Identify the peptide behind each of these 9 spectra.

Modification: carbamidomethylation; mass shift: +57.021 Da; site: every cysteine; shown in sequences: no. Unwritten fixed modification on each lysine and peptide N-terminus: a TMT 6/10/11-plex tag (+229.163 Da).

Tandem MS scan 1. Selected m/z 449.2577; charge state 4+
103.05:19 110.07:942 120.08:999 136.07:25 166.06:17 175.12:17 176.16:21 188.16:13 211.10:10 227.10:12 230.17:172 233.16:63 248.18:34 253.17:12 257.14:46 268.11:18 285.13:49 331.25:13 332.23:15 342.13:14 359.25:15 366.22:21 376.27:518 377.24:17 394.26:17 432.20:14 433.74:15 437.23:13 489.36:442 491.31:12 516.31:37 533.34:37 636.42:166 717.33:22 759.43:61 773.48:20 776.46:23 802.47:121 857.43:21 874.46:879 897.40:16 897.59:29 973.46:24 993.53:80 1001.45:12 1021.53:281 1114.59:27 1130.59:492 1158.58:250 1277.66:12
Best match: FRPEDFHFLK
P(correct): 99%
Peak identities:
immonium H	110.07
immonium F	120.08
int. PE	227.10
cleaved tag	230.17
int. FH-CO	257.14
int. FH	285.13
int. PED	342.13
y1-NH3	359.25
y1	376.27
b1	377.24
int. FHF	432.20
y2	489.36
b2-NH3	516.31
b2	533.34
y3	636.42
b4	759.43
y4	773.48
b5-NH3	857.43
b5	874.46
a6	993.53
b6	1021.53
a7	1130.59
b7	1158.58

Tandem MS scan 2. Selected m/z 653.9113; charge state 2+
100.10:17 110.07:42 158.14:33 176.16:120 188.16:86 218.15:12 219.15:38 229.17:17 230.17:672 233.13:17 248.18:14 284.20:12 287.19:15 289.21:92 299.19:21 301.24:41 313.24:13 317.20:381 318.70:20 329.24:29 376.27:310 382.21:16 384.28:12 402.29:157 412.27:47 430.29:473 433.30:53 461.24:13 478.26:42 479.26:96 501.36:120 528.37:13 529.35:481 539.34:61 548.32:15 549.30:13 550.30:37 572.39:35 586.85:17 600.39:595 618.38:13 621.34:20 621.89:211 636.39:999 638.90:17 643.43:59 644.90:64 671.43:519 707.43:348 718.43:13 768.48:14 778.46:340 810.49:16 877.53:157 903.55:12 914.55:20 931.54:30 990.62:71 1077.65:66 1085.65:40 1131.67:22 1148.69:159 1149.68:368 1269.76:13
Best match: SLVAAPYK
P(correct): 99%
Peak identities:
cleaved tag	230.17
int. LVA	284.20
a1	289.21
b1	317.20
y1	376.27
a2	402.29
b2-H2O	412.27
b2	430.29
a3	501.36
b3	529.35
y2	539.34
a4	572.39
b4	600.39
y3-H2O	618.38
y3	636.39
a5	643.43
p-H2O²⁺	644.90
b5	671.43
y4	707.43
b6	768.48
y5	778.46
y6	877.53
a7	903.55
b7	931.54
y7	990.62

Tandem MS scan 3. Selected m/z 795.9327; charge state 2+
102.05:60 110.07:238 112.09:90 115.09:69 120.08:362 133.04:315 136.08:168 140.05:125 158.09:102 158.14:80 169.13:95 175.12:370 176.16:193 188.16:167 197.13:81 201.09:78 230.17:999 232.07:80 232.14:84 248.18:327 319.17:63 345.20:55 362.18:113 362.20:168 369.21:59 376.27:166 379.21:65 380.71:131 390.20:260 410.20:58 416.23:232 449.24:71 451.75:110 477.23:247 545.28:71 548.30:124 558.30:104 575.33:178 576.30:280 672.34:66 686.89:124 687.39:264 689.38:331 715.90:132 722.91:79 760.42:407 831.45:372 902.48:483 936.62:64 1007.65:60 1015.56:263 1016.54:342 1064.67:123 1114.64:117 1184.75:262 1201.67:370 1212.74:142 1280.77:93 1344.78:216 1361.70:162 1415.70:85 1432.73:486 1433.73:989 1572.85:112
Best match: CSVLAAANPVFGR
P(correct): 99%
Peak identities:
immonium R-NH3	112.09
immonium F	120.08
immonium C(cam)	133.04
y1-NH3	158.09
int. PV-CO	169.13
y1	175.12
int. PV	197.13
cleaved tag	230.17
y2	232.14
y3-NH3	362.18
a1	362.20
y3	379.21
b1	390.20
a2	449.24
b2	477.23
a3	548.30
y5	575.33
b3	576.30
y6-NH3	672.34
b4	689.38
b5	760.42
b6	831.45
b7	902.48
y10	1015.56
b8	1016.54
y11	1114.64
y12	1201.67

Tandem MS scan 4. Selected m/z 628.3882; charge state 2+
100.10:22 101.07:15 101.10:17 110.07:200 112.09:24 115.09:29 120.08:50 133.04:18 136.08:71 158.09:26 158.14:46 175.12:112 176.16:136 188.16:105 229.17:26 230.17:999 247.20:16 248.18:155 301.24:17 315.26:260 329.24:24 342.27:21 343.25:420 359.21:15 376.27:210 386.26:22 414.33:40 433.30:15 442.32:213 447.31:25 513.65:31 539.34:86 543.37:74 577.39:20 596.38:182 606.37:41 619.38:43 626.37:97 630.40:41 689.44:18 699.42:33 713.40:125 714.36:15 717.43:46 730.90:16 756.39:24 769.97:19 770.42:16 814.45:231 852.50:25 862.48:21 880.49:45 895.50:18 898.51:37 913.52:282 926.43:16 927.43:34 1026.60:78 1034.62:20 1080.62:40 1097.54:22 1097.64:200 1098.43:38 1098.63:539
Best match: IVTSSYK
P(correct): 99%
Peak identities:
immonium Y	136.08
cleaved tag	230.17
a1	315.26
b1	343.25
y1	376.27
a2	414.33
b2	442.32
y2	539.34
b3	543.37
p-H2O²⁺	619.38
y3	626.37
b4	630.40
a5	689.44
b5-H2O	699.42
y4	713.40
b5	717.43
y5	814.45
a6	852.50
b6-H2O	862.48
b6	880.49
y6-H2O	895.50
y6	913.52

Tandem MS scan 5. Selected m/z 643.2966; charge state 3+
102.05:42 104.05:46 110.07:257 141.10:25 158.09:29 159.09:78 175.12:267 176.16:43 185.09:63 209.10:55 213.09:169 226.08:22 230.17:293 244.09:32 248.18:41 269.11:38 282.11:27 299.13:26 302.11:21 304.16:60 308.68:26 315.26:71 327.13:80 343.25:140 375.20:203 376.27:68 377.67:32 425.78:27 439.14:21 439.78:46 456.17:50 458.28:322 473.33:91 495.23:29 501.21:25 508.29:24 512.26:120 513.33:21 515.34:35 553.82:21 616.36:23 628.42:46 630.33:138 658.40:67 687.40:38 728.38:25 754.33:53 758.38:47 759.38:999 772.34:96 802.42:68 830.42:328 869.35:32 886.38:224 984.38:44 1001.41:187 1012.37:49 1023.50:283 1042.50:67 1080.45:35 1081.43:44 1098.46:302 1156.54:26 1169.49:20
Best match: IDWDAPDNEMHAER
P(correct): 99%
Peak identities:
immonium E	102.05
immonium M	104.05
immonium H	110.07
y1-NH3	158.09
immonium W	159.09
y1	175.12
int. PD-CO	185.09
int. HA	209.10
int. PD	213.09
int. NE-H2O	226.08
cleaved tag	230.17
int. NE	244.09
int. MH	269.11
int. DW	302.11
y2	304.16
a1	315.26
int. PDN	327.13
b1	343.25
y3	375.20
y6-H2O²⁺	377.67
int. PDNE	456.17
b2	458.28
y4-NH3	495.23
y8²⁺	501.21
y4	512.26
a3	616.36
y6-H2O	754.33
b4	759.38
y6	772.34
a5	802.42
b5	830.42
y7-NH3	869.35
y7	886.38
y8-NH3	984.38
y8	1001.41
b7	1042.50
y9-H2O	1080.45
y9-NH3	1081.43
y9	1098.46
b8	1156.54
y10	1169.49

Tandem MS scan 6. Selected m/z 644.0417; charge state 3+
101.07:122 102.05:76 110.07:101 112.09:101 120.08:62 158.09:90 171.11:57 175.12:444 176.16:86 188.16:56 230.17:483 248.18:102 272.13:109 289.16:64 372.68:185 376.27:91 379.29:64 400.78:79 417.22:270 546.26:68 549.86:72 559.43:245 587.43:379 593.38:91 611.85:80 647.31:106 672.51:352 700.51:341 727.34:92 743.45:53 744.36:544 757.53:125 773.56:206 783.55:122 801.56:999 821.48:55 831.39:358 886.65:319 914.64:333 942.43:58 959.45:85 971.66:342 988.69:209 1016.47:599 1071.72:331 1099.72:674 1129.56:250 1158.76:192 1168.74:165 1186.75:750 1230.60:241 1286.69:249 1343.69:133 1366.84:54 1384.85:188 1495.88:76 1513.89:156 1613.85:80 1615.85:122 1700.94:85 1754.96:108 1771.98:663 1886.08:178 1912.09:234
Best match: KITIGQSPTEQNR
P(correct): 99%
Peak identities:
immonium Q	101.07
immonium E	102.05
immonium R-NH3	112.09
y1-NH3	158.09
int. IG	171.11
y1	175.12
cleaved tag	230.17
y2-NH3	272.13
y2	289.16
y6²⁺	372.68
y3	417.22
y4	546.26
a1	559.43
b1	587.43
y5	647.31
a2	672.51
b2	700.51
y6-NH3	727.34
y6	744.36
a3	773.56
b3-H2O	783.55
b3	801.56
b11²⁺	821.48
y7	831.39
a4	886.65
b4	914.64
y8-NH3	942.43
y8	959.45
b5	971.66
y9	1016.47
a6	1071.72
b6	1099.72
y10	1129.56
a7	1158.76
b7-H2O	1168.74
b7	1186.75
y11	1230.60
y12	1343.69
b9-H2O	1366.84
b9	1384.85
b10-H2O	1495.88
b10	1513.89

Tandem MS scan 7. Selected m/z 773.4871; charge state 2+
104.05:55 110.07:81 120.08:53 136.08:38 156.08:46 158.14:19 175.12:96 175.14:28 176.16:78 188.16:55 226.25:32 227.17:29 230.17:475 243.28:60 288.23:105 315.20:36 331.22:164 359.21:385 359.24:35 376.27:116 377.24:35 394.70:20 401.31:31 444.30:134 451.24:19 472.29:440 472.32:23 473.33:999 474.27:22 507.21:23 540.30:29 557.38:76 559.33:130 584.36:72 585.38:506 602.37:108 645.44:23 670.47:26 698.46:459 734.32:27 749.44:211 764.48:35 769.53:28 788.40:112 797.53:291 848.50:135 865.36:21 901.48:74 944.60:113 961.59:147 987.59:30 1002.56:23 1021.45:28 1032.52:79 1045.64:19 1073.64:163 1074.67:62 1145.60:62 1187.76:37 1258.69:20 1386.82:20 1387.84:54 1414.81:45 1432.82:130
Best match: ELILVFEPK
P(correct): 99%
Peak identities:
immonium F	120.08
int. LI	227.17
cleaved tag	230.17
a1	331.22
b1	359.21
y1	376.27
a2	444.30
b2	472.29
y2	473.33
a3	557.38
y3-H2O	584.36
b3	585.38
y3	602.37
a4	670.47
b4	698.46
y4	749.44
p-H2O²⁺	764.48
a5	769.53
b5	797.53
y5	848.50
b6	944.60
y6	961.59
a7	1045.64
b7	1073.64
y7	1074.67
y8	1187.76

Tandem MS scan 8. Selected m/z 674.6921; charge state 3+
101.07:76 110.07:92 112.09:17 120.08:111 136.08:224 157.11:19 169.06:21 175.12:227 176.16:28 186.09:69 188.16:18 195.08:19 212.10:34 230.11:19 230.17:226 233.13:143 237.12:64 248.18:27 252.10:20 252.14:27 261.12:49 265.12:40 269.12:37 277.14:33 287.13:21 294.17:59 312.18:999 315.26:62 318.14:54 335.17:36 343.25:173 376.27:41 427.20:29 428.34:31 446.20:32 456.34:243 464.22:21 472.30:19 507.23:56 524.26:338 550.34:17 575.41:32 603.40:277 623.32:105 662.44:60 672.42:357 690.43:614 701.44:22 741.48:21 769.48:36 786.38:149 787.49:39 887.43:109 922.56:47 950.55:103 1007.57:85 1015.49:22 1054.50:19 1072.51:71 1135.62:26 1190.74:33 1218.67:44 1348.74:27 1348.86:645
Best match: LLFSPYGQTYVPDHR
P(correct): 99%
Peak identities:
immonium Q	101.07
immonium H	110.07
immonium R-NH3	112.09
immonium F	120.08
immonium Y	136.08
y1-H2O	157.11
y1	175.12
int. GQ	186.09
int. QT-H2O	212.10
int. QT	230.11
cleaved tag	230.17
int. PY-CO	233.13
int. TY-CO	237.12
int. PY	261.12
int. TY	265.12
int. GQT-H2O	269.12
int. GQT	287.13
y2-H2O	294.17
y2	312.18
a1	315.26
int. PYG	318.14
b1	343.25
y3	427.20
a2	428.34
int. PYGQ	446.20
b2	456.34
y4-NH3	507.23
y4	524.26
a3	575.41
b3	603.40
y5	623.32
a4	662.44
b4-H2O	672.42
b4	690.43
b5-H2O	769.48
y6	786.38
b5	787.49
y7	887.43
a6	922.56
b6	950.55
b7	1007.57
y8	1015.49
y9-H2O	1054.50
y9	1072.51
b8	1135.62
b9-H2O	1218.67

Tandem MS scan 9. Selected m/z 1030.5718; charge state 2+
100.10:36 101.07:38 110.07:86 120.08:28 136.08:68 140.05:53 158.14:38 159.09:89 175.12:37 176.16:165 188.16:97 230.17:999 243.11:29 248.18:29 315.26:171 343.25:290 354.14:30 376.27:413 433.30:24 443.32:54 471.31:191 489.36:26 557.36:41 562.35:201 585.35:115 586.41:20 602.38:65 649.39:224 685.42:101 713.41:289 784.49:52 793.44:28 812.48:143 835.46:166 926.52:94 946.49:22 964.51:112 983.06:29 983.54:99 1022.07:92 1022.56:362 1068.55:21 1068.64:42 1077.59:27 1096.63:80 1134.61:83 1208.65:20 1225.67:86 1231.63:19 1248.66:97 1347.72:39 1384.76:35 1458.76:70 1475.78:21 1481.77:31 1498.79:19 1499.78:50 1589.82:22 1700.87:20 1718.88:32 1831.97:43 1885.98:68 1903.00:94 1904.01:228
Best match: LQNQVNGIEWSWK
P(correct): 99%
Peak identities:
immonium Q	101.07
immonium W	159.09
cleaved tag	230.17
int. QN	243.11
a1	315.26
b1	343.25
y1	376.27
a2	443.32
b2	471.31
a3	557.36
y2	562.35
b3	585.35
y3	649.39
a4	685.42
b4	713.41
a5	784.49
b5	812.48
y4	835.46
b6	926.52
y5-H2O	946.49
y5	964.51
b7	983.54
y6	1077.59
b8	1096.63
y7	1134.61
b9-NH3	1208.65
b9	1225.67
y8-NH3	1231.63
y8	1248.66
y9	1347.72
y10-NH3	1458.76
y10	1475.78
b11	1498.79
y11	1589.82
y12-NH3	1700.87

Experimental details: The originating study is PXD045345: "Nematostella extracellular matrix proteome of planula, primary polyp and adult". The sample was taken from Nematostella vectensis. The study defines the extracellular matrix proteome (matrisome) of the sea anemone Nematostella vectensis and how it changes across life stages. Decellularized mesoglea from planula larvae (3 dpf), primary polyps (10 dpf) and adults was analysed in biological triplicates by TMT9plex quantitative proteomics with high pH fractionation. Proteins were subjected to digestion with trypsin. The peptides were measured on Q Exactive.